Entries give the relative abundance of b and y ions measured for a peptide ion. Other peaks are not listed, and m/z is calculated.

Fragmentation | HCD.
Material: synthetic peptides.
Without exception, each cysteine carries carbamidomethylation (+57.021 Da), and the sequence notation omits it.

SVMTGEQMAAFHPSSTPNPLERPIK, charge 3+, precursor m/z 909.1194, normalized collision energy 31
m/z 187.108, Int. 100 <b2>; m/z 1435.790, Int. 57 <y13>; m/z 1204.605, Int. 52 <y22(2+)>; m/z 860.462, Int. 40 <y15(2+)>; m/z 1154.081, Int. 39 <y21(2+)>; m/z 147.113, Int. 31 <y1>;
m/z 318.148, Int. 30 <b3>; m/z 1270.125, Int. 27 <y23(2+)>; m/z 895.981, Int. 27 <y16(2+)>; m/z 931.500, Int. 27 <y17(2+)>; m/z 718.399, Int. 23 <y13(2+)>; m/z 852.530, Int. 22 <y7>;
m/z 426.769, Int. 13 <y7(2+)>; m/z 1063.626, Int. 13 <y9>; m/z 1572.849, Int. 12 <y14>; m/z 1061.049, Int. 12 <y19(2+)>; m/z 1125.570, Int. 11 <y20(2+)>; m/z 1719.918, Int. 9 <y15>;
m/z 864.359, Int. 9 <b8>; m/z 532.317, Int. 8 <y9(2+)>; m/z 997.020, Int. 7 <y18(2+)>; m/z 642.393, Int. 7 <y5>; m/z 476.217, Int. 6 <b5>; m/z 513.351, Int. 6 <y4>;
m/z 260.197, Int. 5 <y2>; m/z 626.356, Int. 4 <y11(2+)>; m/z 781.342, Int. 4 <b15(2+)>; m/z 1164.674, Int. 4 <y10>; m/z 966.573, Int. 3 <y8>; m/z 1993.032, Int. 3 <y18>;
m/z 880.393, Int. 2 <b17(2+)>; m/z 645.784, Int. 2 <b12(2+)>; m/z 483.790, Int. 2 <y8(2+)>; m/z 1042.482, Int. 1 <b20(2+)>; m/z 605.260, Int. 1 <b6>; m/z 357.250, Int. 1 <y3>;
m/z 985.940, Int. 1 <b19(2+)>; m/z 755.477, Int. 1 <y6>

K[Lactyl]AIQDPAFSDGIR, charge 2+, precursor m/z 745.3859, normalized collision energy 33
m/z 862.442, Int. 100 <y8>; m/z 272.160, Int. 39 <b2>; m/z 385.245, Int. 33 <b3>; m/z 345.224, Int. 24 <y3>; m/z 1105.527, Int. 24 <y10>; m/z 977.469, Int. 23 <y9>;
m/z 1218.611, Int. 21 <y11>; m/z 1289.648, Int. 9 <y12>; m/z 547.283, Int. 7 <y5>; m/z 175.119, Int. 6 <y1>; m/z 694.352, Int. 5 <y6>; m/z 628.330, Int. 4 <b5>;
m/z 765.389, Int. 3 <y7>; m/z 513.303, Int. 3 <b4>; m/z 431.725, Int. 2 <y8(2+)>; m/z 460.251, Int. 1 <y4>; m/z 383.198, Int. 1 <y7(2+)>

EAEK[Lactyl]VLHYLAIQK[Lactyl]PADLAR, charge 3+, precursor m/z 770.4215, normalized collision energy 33
m/z 642.357, Int. 100 <y6>; m/z 1226.642, Int. 27 <b10>; m/z 842.473, Int. 27 <y7>; m/z 970.532, Int. 22 <y8>; m/z 175.119, Int. 16 <y1>; m/z 359.240, Int. 14 <y3>;
m/z 734.396, Int. 14 <b12(2+)>; m/z 1042.520, Int. 14 <b8>; m/z 1155.604, Int. 13 <b9>; m/z 1339.726, Int. 10 <b11>; m/z 321.682, Int. 10 <y6(2+)>; m/z 1467.784, Int. 9 <b12>;
m/z 1154.653, Int. 8 <y10>; m/z 879.457, Int. 8 <b7>; m/z 474.267, Int. 6 <y4>; m/z 1083.616, Int. 6 <y9>; m/z 421.740, Int. 6 <y7(2+)>; m/z 545.304, Int. 6 <y5>;
m/z 629.314, Int. 4 <b5>; m/z 990.567, Int. 3 <y16(2+)>; m/z 201.087, Int. 3 <b2>; m/z 1055.089, Int. 2 <y17(2+)>; m/z 246.156, Int. 2 <y2>; m/z 1267.737, Int. 2 <y11>;
m/z 521.764, Int. 2 <b8(2+)>; m/z 1430.800, Int. 2 <y12>; m/z 330.130, Int. 2 <b3>

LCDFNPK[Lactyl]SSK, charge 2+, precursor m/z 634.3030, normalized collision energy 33
m/z 618.346, Int. 100 <y5>; m/z 994.484, Int. 100 <y8>; m/z 879.457, Int. 39 <y7>; m/z 732.389, Int. 30 <y6>; m/z 321.177, Int. 23 <y3>; m/z 147.113, Int. 22 <y1>;
m/z 521.293, Int. 7 <y4>; m/z 234.145, Int. 6 <y2>